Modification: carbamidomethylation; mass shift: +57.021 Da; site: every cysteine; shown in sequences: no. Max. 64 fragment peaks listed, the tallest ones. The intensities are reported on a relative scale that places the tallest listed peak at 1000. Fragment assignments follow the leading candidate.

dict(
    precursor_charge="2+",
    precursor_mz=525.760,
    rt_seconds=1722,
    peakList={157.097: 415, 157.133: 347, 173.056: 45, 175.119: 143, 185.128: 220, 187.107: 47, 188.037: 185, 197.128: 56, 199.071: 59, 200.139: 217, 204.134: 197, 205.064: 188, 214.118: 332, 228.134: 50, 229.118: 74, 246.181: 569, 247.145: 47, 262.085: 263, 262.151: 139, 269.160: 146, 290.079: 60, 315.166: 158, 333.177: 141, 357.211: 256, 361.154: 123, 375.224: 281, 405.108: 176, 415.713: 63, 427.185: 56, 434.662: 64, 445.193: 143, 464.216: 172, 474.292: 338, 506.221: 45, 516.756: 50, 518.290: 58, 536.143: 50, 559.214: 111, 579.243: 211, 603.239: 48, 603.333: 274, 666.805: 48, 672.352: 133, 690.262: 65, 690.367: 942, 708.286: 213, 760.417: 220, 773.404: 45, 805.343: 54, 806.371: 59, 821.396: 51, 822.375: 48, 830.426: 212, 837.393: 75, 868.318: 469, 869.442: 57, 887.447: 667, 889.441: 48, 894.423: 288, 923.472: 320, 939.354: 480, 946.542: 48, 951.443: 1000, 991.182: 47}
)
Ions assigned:
b2 157.10
int GM(+15.99) 205.06
b3 214.12
int EV 229.12
y2 246.18
int GGM(+15.99) 262.09
y3-H2O 357.21
b4 361.15
y3 375.22
int SEVE 445.19
y4 474.29
precursor-H2O 2+ 516.76
b6-H2O 559.21
y5 603.33
y6-H2O 672.35
y6 690.37
y7-CH4SO 773.40
b8 805.34
y8-CH4SO 830.43
y7 837.39
y9-CH4SO 887.45
y8 894.42
y9 951.44
Likeliest peptide: VGGM(+15.99)SEVEVK, very strong
Chemical formula: C43H75N11O17S
Monoisotopic mass: 1049.5063 Da
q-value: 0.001

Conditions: Proteins were subjected to digestion with trypsin. Instrument for these spectra: Q Exactive.